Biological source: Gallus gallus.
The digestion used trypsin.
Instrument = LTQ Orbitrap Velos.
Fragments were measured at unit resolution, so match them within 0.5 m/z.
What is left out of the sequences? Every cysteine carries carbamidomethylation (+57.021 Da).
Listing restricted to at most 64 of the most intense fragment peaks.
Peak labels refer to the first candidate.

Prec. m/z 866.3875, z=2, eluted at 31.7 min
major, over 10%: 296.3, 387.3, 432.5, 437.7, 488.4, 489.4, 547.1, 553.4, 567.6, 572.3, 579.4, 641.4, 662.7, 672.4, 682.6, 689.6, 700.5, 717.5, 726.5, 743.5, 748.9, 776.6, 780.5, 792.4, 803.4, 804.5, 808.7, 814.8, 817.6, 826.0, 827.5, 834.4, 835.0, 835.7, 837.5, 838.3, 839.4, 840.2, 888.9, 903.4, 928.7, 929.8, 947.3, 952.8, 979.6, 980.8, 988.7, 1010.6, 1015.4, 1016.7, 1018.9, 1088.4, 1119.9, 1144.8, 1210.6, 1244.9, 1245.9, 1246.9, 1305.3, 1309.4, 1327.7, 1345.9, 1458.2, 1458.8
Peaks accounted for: 387.3 [b3]; 432.5 [y3]; 488.4 [b4]; 579.4 [y4]; 689.6 [a6]; 700.5 [b6-NH3]; 717.5 [b6]; 726.5 [y5]; 776.6 [a7]; 804.5 [b7]; 827.5 [y6]; 928.7 [y7]; 1015.4 [y8]; 1244.9 [y10]; 1245.9 [y10 13C]; 1345.9 [y11]; 1458.8 [y12]
Shortlist:
1) LCLTTQSTTM[+15.9949]M[+15.9949]QER: 99%
Modified residues: oxidation on M10 and oxidation on M11
Elemental formula: C67H118N20O27S3
Monoisotopic mass: 1730.7637 Da
Mass error: -1.9 ppm
Explained intensity: 31%
Bonds covered: 9 of 13
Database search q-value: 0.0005
Protein match: Alpha-2-macroglobulin like 1 (A2ML1, A0A8V0ZQ48)
Position in protein: 248-261
Species: Gallus gallus